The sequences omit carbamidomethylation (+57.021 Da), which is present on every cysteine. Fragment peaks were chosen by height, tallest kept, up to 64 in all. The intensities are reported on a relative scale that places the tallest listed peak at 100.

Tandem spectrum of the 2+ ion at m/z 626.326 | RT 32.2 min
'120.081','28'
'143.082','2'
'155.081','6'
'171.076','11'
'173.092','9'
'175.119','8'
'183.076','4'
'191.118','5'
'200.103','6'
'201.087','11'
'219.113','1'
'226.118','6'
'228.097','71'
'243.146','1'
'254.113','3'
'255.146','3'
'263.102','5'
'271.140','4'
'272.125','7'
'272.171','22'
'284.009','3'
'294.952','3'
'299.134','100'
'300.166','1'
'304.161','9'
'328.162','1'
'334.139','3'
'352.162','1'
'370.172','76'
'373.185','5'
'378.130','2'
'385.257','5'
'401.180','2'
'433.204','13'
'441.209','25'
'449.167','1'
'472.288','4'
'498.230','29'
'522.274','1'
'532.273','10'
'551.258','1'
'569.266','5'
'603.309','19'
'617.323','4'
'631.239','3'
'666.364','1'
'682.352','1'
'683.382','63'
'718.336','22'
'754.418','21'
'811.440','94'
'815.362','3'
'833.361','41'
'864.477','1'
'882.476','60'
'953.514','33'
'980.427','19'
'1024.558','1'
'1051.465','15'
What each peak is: 299.134 b4; 811.440 y9; 370.172 b5; 228.097 b3; 683.382 y7; 882.476 y10; 953.514 y11; 498.230 b7; 441.209 b6; 272.171 y2; 754.418 y8; 171.076 b2; 175.119 y1; 155.081 int. GP; 226.118 int. AGP; 200.103 a3; 569.266 b8; 385.257 y3; 271.140 a4; 617.323 parent-H2O++; 472.288 y4; 255.146 y2-NH3; 143.082 a2; 352.162 b5-H2O; 1024.558 y12; 551.258 b8-H2O
Best hit: [Acetyl]-GAGAAAGAGPGSLPR 99%
PTMs: acetylation on the N-terminus; Formula: C52H86N18O18; Cleavages seen: 11 of 14; Species: Homo sapiens; Neutral mass: 1250.637 Da; Order not fixed by the main ion series: G1-A2, G9-G11

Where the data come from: Taxonomy: Homo sapiens. Digestion enzyme: trypsin. The data were collected using HCD fragmentation.